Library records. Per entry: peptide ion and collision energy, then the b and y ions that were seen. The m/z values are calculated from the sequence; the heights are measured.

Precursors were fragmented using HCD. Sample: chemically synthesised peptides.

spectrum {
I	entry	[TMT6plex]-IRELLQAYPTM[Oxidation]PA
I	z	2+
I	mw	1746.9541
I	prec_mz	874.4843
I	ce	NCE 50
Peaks
187.108 : 100 = y(2)
491.816 : 65 = b(6)^2
343.254 : 32 = b(1)
854.566 : 27 = b(5)
982.625 : 20 = b(6)
499.355 : 17 = b(2)
628.398 : 14 = b(3)
741.482 : 12 = b(4)
527.335 : 10 = b(7)^2
1053.662 : 5 = b(7)
334.143 : 4 = y(3)
608.866 : 2 = b(8)^2
1216.725 : 1 = b(8)
}

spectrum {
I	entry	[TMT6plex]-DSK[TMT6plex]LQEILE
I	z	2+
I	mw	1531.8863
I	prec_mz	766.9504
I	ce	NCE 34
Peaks
580.340 : 100 = b(6)^2
636.882 : 56 = b(7)^2
693.424 : 27 = b(8)^2
515.818 : 19 = b(5)^2
345.197 : 7 = b(1)
451.789 : 5 = b(4)^2
261.145 : 4 = y(2)
1159.672 : 2 = b(6)
1188.704 : 2 = y(8)
148.060 : 1 = y(1)
432.229 : 1 = b(2)
789.487 : 1 = b(3)
902.571 : 1 = b(4)
1030.630 : 1 = b(5)
}

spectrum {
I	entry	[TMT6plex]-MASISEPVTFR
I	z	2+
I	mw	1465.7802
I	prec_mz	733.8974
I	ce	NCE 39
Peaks
619.356 : 100 = y(5)
848.439 : 80 = b(6)
361.211 : 48 = b(1)
175.119 : 47 = y(1)
519.280 : 44 = b(3)
1106.584 : 38 = y(10)
719.396 : 32 = b(5)
432.248 : 31 = b(2)
632.364 : 31 = b(4)
1035.547 : 26 = y(9)
835.431 : 21 = y(7)
322.187 : 12 = y(2)
948.515 : 10 = y(8)
1044.560 : 10 = b(8)
423.235 : 8 = y(3)
945.491 : 8 = b(7)
748.399 : 5 = y(6)
1145.607 : 4 = b(9)
518.277 : 3 = y(9)^2
522.303 : 2 = y(4)
}

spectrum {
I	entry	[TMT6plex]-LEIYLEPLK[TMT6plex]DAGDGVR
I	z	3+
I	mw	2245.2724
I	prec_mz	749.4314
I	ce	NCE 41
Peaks
331.209 : 100 = y(3)
472.297 : 66 = b(2)
574.294 : 52 = y(6)
585.381 : 43 = b(3)
748.444 : 42 = b(4)
175.119 : 40 = y(1)
343.254 : 28 = b(1)
628.862 : 20 = y(10)^2
861.528 : 20 = b(5)
990.571 : 20 = b(6)
1256.716 : 12 = y(10)
1046.579 : 10 = y(8)
749.925 : 9 = y(12)^2
837.000 : 8 = b(10)^2
689.321 : 7 = y(7)
958.543 : 7 = b(13)^2
831.457 : 5 = y(13)^2
503.257 : 4 = y(5)
446.236 : 3 = y(4)
693.383 : 3 = y(11)^2
887.999 : 3 = y(14)^2
1036.588 : 3 = b(15)^2
1385.759 : 3 = y(11)
274.187 : 2 = y(2)
580.335 : 2 = y(9)^2
779.486 : 2 = b(9)^2
952.520 : 2 = y(15)^2
987.053 : 2 = b(14)^2
1159.663 : 2 = y(9)
1200.708 : 2 = b(8)
1498.843 : 2 = y(12)
}

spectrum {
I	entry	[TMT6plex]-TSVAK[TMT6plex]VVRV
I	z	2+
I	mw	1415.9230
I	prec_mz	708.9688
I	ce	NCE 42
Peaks
522.845 : 100 = b(6)^2
331.218 : 88 = b(1)
473.310 : 65 = b(5)^2
418.250 : 58 = b(2)
650.429 : 58 = b(8)^2
572.379 : 53 = b(7)^2
517.318 : 47 = b(3)
588.355 : 41 = b(4)
1086.720 : 41 = y(8)
900.619 : 35 = y(6)
1143.750 : 33 = b(7)
373.256 : 26 = y(3)
999.688 : 20 = y(7)
274.187 : 18 = y(2)
}

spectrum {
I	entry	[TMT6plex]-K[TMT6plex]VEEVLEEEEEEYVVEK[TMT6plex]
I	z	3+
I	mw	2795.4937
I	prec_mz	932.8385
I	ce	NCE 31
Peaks
965.999 : 100 = b(12)^2
604.387 : 93 = y(3)
901.477 : 90 = b(11)^2
505.318 : 78 = y(2)
836.956 : 78 = b(10)^2
707.913 : 75 = b(8)^2
772.435 : 74 = b(9)^2
643.392 : 68 = b(7)^2
703.455 : 66 = y(4)
376.276 : 55 = y(1)
522.329 : 55 = b(5)^2
866.518 : 55 = y(5)
578.871 : 43 = b(6)^2
1047.530 : 36 = b(13)^2
472.794 : 32 = b(4)^2
995.561 : 29 = y(6)
1124.604 : 22 = y(7)
1285.777 : 12 = b(7)
408.273 : 10 = b(3)^2
944.582 : 10 = b(4)
1043.650 : 9 = b(5)
1414.819 : 9 = b(8)
587.428 : 8 = b(1)
}

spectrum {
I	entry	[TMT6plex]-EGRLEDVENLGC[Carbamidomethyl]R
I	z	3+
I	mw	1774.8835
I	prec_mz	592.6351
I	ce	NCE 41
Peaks
465.248 : 100 = b(6)^2
636.325 : 79 = b(9)^2
847.409 : 55 = y(7)
579.304 : 40 = b(8)^2
175.119 : 34 = y(1)
619.298 : 34 = y(5)
748.341 : 31 = y(6)
709.346 : 26 = y(12)^2
392.171 : 24 = y(3)
407.735 : 24 = b(5)^2
286.671 : 22 = b(3)^2
505.255 : 19 = y(4)
962.436 : 16 = y(8)
721.378 : 15 = b(11)^2
514.782 : 13 = b(7)^2
1091.479 : 11 = y(9)
1204.563 : 11 = y(10)
359.213 : 10 = b(1)
692.867 : 8 = b(10)^2
1271.643 : 6 = b(9)
929.489 : 5 = b(6)
335.150 : 4 = y(2)
1157.600 : 4 = b(8)
343.213 : 2 = b(4)^2
}